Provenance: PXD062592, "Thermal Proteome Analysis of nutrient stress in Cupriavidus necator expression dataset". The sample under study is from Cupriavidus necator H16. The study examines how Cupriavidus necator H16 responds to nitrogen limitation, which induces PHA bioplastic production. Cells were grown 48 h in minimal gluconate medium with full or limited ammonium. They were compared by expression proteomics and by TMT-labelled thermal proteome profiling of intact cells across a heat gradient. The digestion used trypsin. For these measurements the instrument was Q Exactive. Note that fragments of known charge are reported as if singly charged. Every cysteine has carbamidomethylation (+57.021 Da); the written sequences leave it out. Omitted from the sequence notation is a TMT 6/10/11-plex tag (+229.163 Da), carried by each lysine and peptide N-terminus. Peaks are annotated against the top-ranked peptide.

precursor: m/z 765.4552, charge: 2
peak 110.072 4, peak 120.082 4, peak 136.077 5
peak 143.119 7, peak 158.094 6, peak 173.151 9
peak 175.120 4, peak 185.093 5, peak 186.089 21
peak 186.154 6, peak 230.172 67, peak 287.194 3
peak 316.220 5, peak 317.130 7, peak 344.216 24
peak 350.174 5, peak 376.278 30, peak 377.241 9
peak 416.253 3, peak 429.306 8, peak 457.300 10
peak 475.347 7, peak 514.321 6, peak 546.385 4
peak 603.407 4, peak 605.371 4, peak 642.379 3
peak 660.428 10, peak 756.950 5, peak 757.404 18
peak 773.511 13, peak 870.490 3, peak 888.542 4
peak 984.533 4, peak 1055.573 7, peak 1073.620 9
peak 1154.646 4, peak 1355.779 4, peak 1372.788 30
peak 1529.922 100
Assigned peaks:
y1 +K 376.278
y2 +V 475.347
y3 +A 546.385
y4 +G 603.407
y5 +G 660.428
y6 +L 773.511
y7 +D 888.542
y9 +GQ 1073.620
b1 +N 344.216
b2 +I 457.300
b3 +G 514.321
b4 +Q 642.379
b5 +D 757.404
b6 +L 870.490
b8 +GG 984.533
b9 +A 1055.573
b10 +V 1154.646
a1 316.220
a2 429.306
parent-NH3²⁺ 756.950
parent 1529.922
internal-GGA 186.089
intact tag 230.172
Shortlist:
#1 NIGQDLGGAVK [secure, 99%]
Modified residues: only the fixed ones
Elemental formula: C61[13C]8H118N16[15N]2O20
Calculated monoisotopic mass: 1528.8979 Da
Precursor error: -1.3 ppm
Matched intensity: 76%
Residues the ladder does not order: none